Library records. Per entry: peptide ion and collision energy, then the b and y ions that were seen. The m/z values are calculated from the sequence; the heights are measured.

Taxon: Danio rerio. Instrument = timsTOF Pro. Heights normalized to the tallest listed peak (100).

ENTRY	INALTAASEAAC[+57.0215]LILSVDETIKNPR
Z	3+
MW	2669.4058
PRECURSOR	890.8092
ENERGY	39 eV
  Ion m/z       int Annotation
-----------------------------
  228.134        76        b2
  272.172        40        y2
  299.171       100        b3
  386.215        21        y3
  412.255        21        b4
  486.759        25    y8(2+)
  513.303        24        b5
  514.310        33        y4
  584.340        26        b6
  627.394        21        y5
  636.351        30   y11(2+)
  655.377        15        b7
  728.441         5        y6
  749.435         6   y13(2+)
  857.484        30        y7
  864.969        26   y15(2+)
  900.488        12   y16(2+)
  965.009         5   y17(2+)
  972.511         5        y8
 1008.525        30   y18(2+)
 1044.044        13   y19(2+)
 1071.579         5        y9
 1079.562        27   y20(2+)
 1130.086        21   y21(2+)
 1158.611        18       y10
 1186.628         5   y22(2+)
 1222.147         5   y23(2+)

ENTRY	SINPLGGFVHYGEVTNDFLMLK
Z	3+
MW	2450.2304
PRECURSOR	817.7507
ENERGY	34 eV
  Ion m/z       int Annotation
-----------------------------
  260.197        37        y2
  315.166       100        b3
  326.199        33    y5(2+)
  391.237        61        y3
  412.219        42        b4
  504.321        44        y4
  525.303        51        b5
  582.325        29        b6
  639.346        11        b7
  651.390        42        y5
  686.338        29   b13(2+)
  715.355        71   y12(2+)
  766.417        58        y6
  783.885        31   y13(2+)
  786.414        12        b8
  833.419        63   y14(2+)
  880.460        27        y7
  900.931        29   b17(2+)
  935.464        50   y16(2+)
  963.975        48   y17(2+)
  981.507        61        y8
 1020.517        62   y18(2+)
 1022.542        29       b10
 1069.043        54   y19(2+)
 1126.064        69   y20(2+)
 1429.703        12       y12

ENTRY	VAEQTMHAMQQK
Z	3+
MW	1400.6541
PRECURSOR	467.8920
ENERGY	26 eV
  Ion m/z       int Annotation
-----------------------------
  437.207        72    y7(2+)
  487.731       100    y8(2+)
  534.270        70        y4
  551.760        72    y9(2+)
  605.308        49        y5
  616.282        57   y10(2+)
  628.282        71   b11(2+)
  651.800        41   y11(2+)
  742.366        34        y6
  873.407        42        y7
  974.455        34        y8

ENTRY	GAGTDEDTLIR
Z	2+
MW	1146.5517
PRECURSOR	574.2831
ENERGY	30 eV
  Ion m/z       int Annotation
-----------------------------
  287.135        20        b4
  288.203         6        y2
  401.287        18        y3
  402.162         6        b5
  502.335        34        y4
  617.362       100        y5
  746.404        50        y6
  747.279        24        b8
  860.363        12        b9
  861.431        44        y7
  962.479        18        y8
 1019.500        34        y9

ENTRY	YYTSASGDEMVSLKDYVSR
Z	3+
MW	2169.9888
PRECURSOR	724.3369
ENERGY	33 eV
  Ion m/z       int Annotation
-----------------------------
  327.134        99        b2
  428.182        36        b3
  524.283        52        y4
  533.798       100    y9(2+)
  639.310        32        y5
  663.840        42   y11(2+)
  673.283        34        b6
  749.864        54   y13(2+)
  767.405        56        y6
  793.380        54   y14(2+)
  828.898        38   y15(2+)
  872.415        54   y16(2+)
  880.489        12        y7
  905.896        11   b16(2+)
  922.938        57   y17(2+)
  967.521        65        y8
  974.374        46        b9
 1004.470        54   y18(2+)
 1066.589        10        y9
 1585.753        12       y14

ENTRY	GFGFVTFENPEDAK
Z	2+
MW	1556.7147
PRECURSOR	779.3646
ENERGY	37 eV
  Ion m/z       int Annotation
-----------------------------
  205.097        56        b2
  262.119        76        b3
  333.177        55        y3
  409.187       100        b4
  462.219        55        y4
  508.255        59        b5
  559.272        58        y5
  609.303        10        b6
  673.315        21        y6
  756.372        45        b7
  802.358        93        y7
  885.414        36        b8
  949.426        10        y8
  999.457        57        b9
 1050.474        10        y9
 1149.542        83       y10
 1296.611        28       y11
 1340.579        41       b12
 1353.632        10       y12

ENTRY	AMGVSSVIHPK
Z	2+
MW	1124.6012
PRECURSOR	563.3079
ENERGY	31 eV
  Ion m/z       int Annotation
-----------------------------
  203.085        25        b2
  244.166        44        y2
  260.106        34        b3
  359.175        15        b4
  381.224        89        y3
  446.207        16        b5
  494.309         7        y4
  533.239        29        b6
  593.377        28        y5
  632.307        23        b7
  680.409        82        y6
  767.441       100        y7
  866.509        13        y8
  882.450        14        b9
  923.531        45        y9

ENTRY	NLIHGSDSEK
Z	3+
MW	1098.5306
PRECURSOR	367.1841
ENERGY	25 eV
  Ion m/z       int Annotation
-----------------------------
  276.155        11        y2
  363.187        36        y3
  369.182        66    b7(2+)
  380.167       100    y7(2+)
  436.709        55    y8(2+)
  478.214        33        y4
  565.246        41        y5
  622.268        52        y6
  759.327        96        y7

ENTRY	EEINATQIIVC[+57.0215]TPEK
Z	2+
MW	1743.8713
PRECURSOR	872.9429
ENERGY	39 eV
  Ion m/z       int Annotation
-----------------------------
  259.092        14        b2
  372.177        60        b3
  373.208        14        y3
  474.256        75        y4
  486.219        14        b4
  557.257        45        b5
  634.286        49        y5
  658.304       100        b6
  733.355        56        y6
  786.363        51        b7
  846.439        16        y7
  899.447        29        b8
  959.523        15        y8
 1012.531        14        b9
 1087.582        62        y9
 1188.629        34       y10
 1259.666        12       y11
 1373.709        12       y12

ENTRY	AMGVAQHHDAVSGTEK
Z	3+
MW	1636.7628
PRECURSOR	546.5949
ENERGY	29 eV
  Ion m/z       int Annotation
-----------------------------
  260.106         6        b3
  276.155        11        y2
  359.175        19        b4
  377.203        42        y3
  434.225        23        y4
  472.228        40    y9(2+)
  474.211        34    b9(2+)
  521.257        63        y5
  540.757        66   y10(2+)
  558.270        25        b6
  602.780        27   b12(2+)
  604.786        28   y11(2+)
  620.325        26        y6
  631.291        20   b13(2+)
  640.305        94   y12(2+)
  689.839        27   y13(2+)
  691.362        14        y7
  695.329        31        b7
  718.350        89   y14(2+)
  746.336         7   b15(2+)
  783.870        24   y15(2+)
  806.389       100        y8
  943.448        25        y9
 1018.452        12       b10
 1080.507        22       y10
 1208.565         5       y11
 1279.603         5       y12

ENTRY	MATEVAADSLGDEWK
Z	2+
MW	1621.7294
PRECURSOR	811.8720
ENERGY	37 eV
  Ion m/z       int Annotation
-----------------------------
  203.085        70        b2
  304.133         8        b3
  333.192        46        y2
  433.175       100        b4
  462.235        80        y3
  532.244        86        b5
  577.262        39        y4
  603.281        80        b6
  634.283        96        y5
  674.318        50        b7
  747.367        44        y6
  789.345        46        b8
  834.399        56        y7
  876.377        20        b9
  949.426        69        y8
  989.461        10       b10
 1020.463        59        y9
 1046.482        20       b11
 1091.500        63       y10
 1190.569         9       y11
 1319.611        23       y12